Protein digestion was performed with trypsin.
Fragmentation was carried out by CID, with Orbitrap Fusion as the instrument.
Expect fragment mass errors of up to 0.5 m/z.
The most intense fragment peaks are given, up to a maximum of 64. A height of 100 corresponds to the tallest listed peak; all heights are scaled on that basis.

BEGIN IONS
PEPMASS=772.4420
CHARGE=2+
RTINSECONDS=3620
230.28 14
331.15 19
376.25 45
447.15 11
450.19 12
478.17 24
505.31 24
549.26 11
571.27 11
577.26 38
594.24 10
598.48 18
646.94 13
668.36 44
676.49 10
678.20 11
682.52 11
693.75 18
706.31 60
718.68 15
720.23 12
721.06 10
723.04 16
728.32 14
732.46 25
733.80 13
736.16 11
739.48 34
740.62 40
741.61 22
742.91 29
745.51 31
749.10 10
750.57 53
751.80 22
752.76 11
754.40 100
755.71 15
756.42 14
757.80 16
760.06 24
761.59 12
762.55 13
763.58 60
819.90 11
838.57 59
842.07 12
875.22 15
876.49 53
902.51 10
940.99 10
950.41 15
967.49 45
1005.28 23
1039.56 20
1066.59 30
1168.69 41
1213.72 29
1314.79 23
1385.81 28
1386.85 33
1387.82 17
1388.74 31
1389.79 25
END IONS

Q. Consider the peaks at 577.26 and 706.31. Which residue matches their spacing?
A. Gap of 129.05 observed, consistent with residue mass 129.04 for glutamate (E).

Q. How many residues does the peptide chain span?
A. Number of residues: 8.

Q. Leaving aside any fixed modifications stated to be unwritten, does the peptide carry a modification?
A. Yes - a TMT 6/10/11-plex tag on the N-terminus, acetylation on K5 and a TMT 6/10/11-plex tag on K8.

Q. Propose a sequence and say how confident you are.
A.
- (tmt)-TFVEK(ac)YEK(tmt), almost certain, 99%

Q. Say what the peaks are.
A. b1 = 331.15, y1 = 376.25, a2 = 450.19, b2 = 478.17, y2 = 505.31, a3 = 549.26, b3 = 577.26, y3 = 668.36, b4 = 706.31, parent-H2O²⁺ = 763.58, y4 = 838.57, b5 = 876.49, y5 = 967.49, b6 = 1039.56, y6 = 1066.59, b7 = 1168.69, y7 = 1213.72

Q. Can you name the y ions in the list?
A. y1, y2, y3, y4, y5, y6 and y7.

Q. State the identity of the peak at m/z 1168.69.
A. The peak at m/z 1168.69 comes from b7, that is, the first 7 residues (TFVEKYE), charge 1+.

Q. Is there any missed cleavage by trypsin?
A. It has none.